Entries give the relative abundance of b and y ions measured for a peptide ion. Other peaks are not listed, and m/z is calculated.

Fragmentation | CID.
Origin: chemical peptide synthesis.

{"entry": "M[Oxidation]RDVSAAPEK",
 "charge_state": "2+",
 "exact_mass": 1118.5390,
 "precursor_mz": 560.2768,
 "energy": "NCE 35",
 "MZ": [258.14,276.16,301.66,303.14,304.14,373.21,374.18,419.17,422.70,444.25,486.76,515.28,518.24,602.31,605.27,676.31,701.38,747.35,816.41,844.40,972.51,973.44],
 "h": [59,49,5,4,14,760,100,95,15,71,25,251,35,75,56,122,108,1000,67,31,33,222],
 "label": ["y5^2","y2","y6^2","b5^2","b2","y3","b7^2","b3","b8^2","y4","y9^2","y5","b4","y6","b5","b6","y7","b7","y8","b8","y9","b9"]}

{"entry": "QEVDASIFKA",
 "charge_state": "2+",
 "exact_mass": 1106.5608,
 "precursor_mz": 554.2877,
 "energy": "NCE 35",
 "MZ": [218.15,258.11,357.18,365.22,376.20,425.74,472.20,478.30,490.26,543.24,565.33,630.27,636.37,743.36,751.40,850.47,890.43,979.51],
 "h": [485,197,110,939,35,587,47,670,63,98,1000,18,668,85,750,599,163,22],
 "label": ["y2","b2","b3","y3","y7^2","y8^2","b4","y4","y9^2","b5","y5","b6","y6","b7","y7","y8","b8","y9"]}

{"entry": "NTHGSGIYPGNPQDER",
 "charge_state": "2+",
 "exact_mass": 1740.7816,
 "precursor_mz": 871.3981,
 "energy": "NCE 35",
 "MZ": [304.16,353.16,410.18,415.69,419.19,464.22,492.73,497.21,538.24,547.25,554.23,594.79,598.28,623.30,644.30,662.31,666.81,667.32,695.32,719.82,758.34,763.85,784.34,814.38,815.36,830.38,912.42,927.43,984.45,1075.48,1098.50,1188.56,1195.55,1245.59,1323.61,1332.62,1389.64,1438.63,1526.70,1567.68],
 "h": [52,12,28,22,15,35,4,47,25,8,1000,14,28,40,101,13,13,99,15,35,123,245,47,98,57,309,351,24,129,228,75,19,8,45,14,37,98,57,3,24],
 "label": ["y2","b3","b4","b8^2","y3","b9^2","b10^2","b5","y9^2","y4","b6","y10^2","b12^2","y11^2","y5","b13^2","y12^2","b7","y13^2","b14^2","y6","y14^2","b15^2","y15^2","y7","b8","y8","b9","b10","y9","b11","y10","b12","y11","b13","y12","y13","b14","y14","b15"]}

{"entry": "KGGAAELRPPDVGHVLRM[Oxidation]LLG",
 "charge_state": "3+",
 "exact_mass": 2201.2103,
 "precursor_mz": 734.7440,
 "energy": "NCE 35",
 "MZ": [243.15,302.21,303.18,314.18,314.18,385.22,392.23,409.25,440.75,449.24,477.78,489.28,506.29,514.26,546.79,555.83,596.33,605.34,613.34,627.35,661.87,693.37,710.39,718.43,742.90,783.45,788.44,799.44,817.50,844.99,877.49,880.50,909.51,945.02,954.56,977.55,980.54,1007.55,1009.05,1011.58,1037.56,1092.58,1110.65,1191.65,1225.67,1248.67,1322.72,1385.73,1419.78,1484.80],
 "h": [7,5,5,25,25,26,34,15,14,8,24,17,21,92,295,45,51,49,55,39,60,219,510,139,48,68,41,52,87,363,148,17,124,118,49,245,72,147,154,43,1000,94,184,10,10,110,3,1,17,1],
 "label": ["b3","y3","y5^2","b7^2","b4","b5","b8^2","y7^2","b9^2","y4","y8^2","b10^2","y9^2","b6","b11^2","y10^2","b12^2","y5","y11^2","b7","y12^2","b14^2","y13^2","y6","b15^2","b8","y14^2","b16^2","y7","y15^2","b17^2","b9","y16^2","y17^2","y8","b10","y18^2","b19^2","y19^2","y9","y20^2","b11","y10","b12","y11","b13","y12","b14","y13","b15"]}

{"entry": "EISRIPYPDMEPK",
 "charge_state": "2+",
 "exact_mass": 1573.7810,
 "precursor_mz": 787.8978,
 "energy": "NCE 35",
 "MZ": [244.17,330.17,373.21,430.24,440.20,478.76,486.27,488.73,504.25,545.27,599.35,619.28,666.83,696.40,716.33,723.38,859.47,879.39,956.52,976.44,1071.55,1089.53,1202.59,1331.63,1332.66,1428.68,1445.75],
 "h": [378,12,19,25,8,7,161,5,578,35,215,14,63,50,307,206,392,36,31,269,968,91,97,1000,901,18,2],
 "label": ["y2","b3","y3","b7^2","y7^2","b8^2","b4","y8^2","y4","y9^2","b5","y5","y11^2","b6","y6","y12^2","b7","y7","b8","y8","b9","y9","b10","b11","y11","b12","y12"]}

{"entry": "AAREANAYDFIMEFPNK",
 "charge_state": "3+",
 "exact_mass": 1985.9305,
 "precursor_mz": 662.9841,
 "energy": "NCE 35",
 "MZ": [253.14,261.16,299.18,307.16,358.21,383.18,424.21,428.23,439.73,481.72,499.26,505.28,513.26,555.25,570.77,611.80,613.31,634.32,677.32,684.34,741.84,765.36,780.36,815.37,844.88,847.41,863.90,878.44,920.92,958.45,962.43,1025.51,1109.50,1140.54,1222.59,1303.60,1353.63,1482.67],
 "h": [5,37,21,9,247,77,85,51,103,146,57,586,105,487,183,1000,298,521,266,137,437,955,80,626,71,149,106,253,185,25,143,81,172,122,58,6,5,5],
 "label": ["y4^2","y2","b3","b6^2","y3","y6^2","b8^2","b4","y7^2","b9^2","b5","y4","y8^2","b10^2","y9^2","b11^2","b6","y5","b12^2","b7","b13^2","y6","y13^2","b14^2","y14^2","b8","b15^2","y7","b16^2","y16^2","b9","y8","b10","y9","b11","y10","b12","b13"]}

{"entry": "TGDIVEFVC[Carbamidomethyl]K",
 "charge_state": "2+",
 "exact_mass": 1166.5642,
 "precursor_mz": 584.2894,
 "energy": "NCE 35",
 "MZ": [274.10,307.14,387.19,391.20,406.21,447.74,486.26,505.25,533.77,553.28,615.30,682.32,762.37,781.39,861.44,894.48,1009.50,1021.47,1066.52],
 "h": [406,145,279,2,109,6,325,16,9,290,122,772,57,1000,117,193,126,95,18],
 "label": ["b3","y2","b4","y6^2","y3","y7^2","b5","y8^2","y9^2","y4","b6","y5","b7","y6","b8","y7","y8","b9","y9"]}